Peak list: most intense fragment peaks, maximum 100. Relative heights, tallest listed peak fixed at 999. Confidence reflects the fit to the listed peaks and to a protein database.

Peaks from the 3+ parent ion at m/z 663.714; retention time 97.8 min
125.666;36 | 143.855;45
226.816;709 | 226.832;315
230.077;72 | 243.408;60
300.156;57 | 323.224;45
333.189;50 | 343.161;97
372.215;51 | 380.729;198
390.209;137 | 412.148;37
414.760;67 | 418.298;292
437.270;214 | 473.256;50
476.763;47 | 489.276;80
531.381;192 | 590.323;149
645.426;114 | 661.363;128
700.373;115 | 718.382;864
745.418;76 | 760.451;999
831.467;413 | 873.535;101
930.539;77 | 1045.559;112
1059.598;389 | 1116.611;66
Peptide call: [+304.2071]-ILNDLADVLGATVGASR
Match probability: 99%
Modified residues: a TMTpro tag on the N-terminus
Formula: C80[13C]7H150N22[15N]2O28
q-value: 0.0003
Protein match: Electron transfer flavoprotein subunit alpha (etfA, Q6MRQ3)
Species: Bdellovibrio bacteriovorus
Order taken from the database: A15-R17
Ions assigned: 230.077 int(ND), 300.156 int(DLA), 333.189 y3, 343.161 int(LND), 390.209 y4, 418.298 b1, 489.276 y5, 531.381 b2, 590.323 y6, 645.426 b3, 661.363 y7, 700.373 y8-H2O, 718.382 y8, 760.451 b4, 831.467 y9, 873.535 b5, 930.539 y10, 1045.559 y11, 1059.598 b7

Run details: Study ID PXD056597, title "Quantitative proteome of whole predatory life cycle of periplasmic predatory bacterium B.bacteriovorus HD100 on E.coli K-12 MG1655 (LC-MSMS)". Biological source: Bdellovibrio bacteriovorus HD100. Sample conditions: strain: HD100 and K-12 MG1655; material: cell pellet; genotype: wild type; medium: Ca/HEPES buffer. Digestion enzyme: trypsin. The mass spectrometer was Orbitrap Fusion Lumos.